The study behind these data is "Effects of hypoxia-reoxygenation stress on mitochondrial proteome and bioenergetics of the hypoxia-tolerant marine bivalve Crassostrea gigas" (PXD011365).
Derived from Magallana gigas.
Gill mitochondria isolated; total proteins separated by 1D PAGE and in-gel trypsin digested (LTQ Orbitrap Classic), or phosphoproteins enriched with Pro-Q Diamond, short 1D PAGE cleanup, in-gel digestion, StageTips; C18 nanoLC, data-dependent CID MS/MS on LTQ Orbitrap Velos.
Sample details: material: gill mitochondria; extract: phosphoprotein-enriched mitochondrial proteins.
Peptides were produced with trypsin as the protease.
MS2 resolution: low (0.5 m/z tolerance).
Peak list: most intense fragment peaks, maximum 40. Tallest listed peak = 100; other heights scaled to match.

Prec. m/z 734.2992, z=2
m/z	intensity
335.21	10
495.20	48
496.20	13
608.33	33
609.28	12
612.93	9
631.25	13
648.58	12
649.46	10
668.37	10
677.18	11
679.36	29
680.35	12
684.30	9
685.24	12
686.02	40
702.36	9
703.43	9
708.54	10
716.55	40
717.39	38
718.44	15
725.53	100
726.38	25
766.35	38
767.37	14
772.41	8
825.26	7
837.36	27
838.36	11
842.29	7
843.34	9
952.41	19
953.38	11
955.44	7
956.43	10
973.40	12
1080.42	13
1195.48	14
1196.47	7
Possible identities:
* NGTDQDASALC[Carbamidomethyl]C[Carbamidomethyl]R, near certain, 99%
Modified residues: carbamidomethylation on C11 and carbamidomethylation on C12
Calculated monoisotopic mass: 1466.5878 Da
Error: -2.7 ppm
Explained intensity: 68%
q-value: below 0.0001
Annotation:
precursor-H2O++: 725.53
y3: 495.20
y6: 766.35
y4: 608.33
y5: 679.36
y7: 837.36
y8: 952.41
y6 13C: 767.37
y10: 1195.48
b6: 631.25
y3 13C: 496.20
y9: 1080.42
y4 13C: 609.28
b7-NH3: 685.24
y5 13C: 680.35
b10: 973.40
y8 13C: 953.38
y7 13C: 838.36
y2: 335.21
b10-NH3: 956.43
b7: 702.36
b9-NH3: 843.34
b7-H2O: 684.30
b8-NH3: 772.41
y10 13C: 1196.47
b10-H2O: 955.44
b9-H2O: 842.29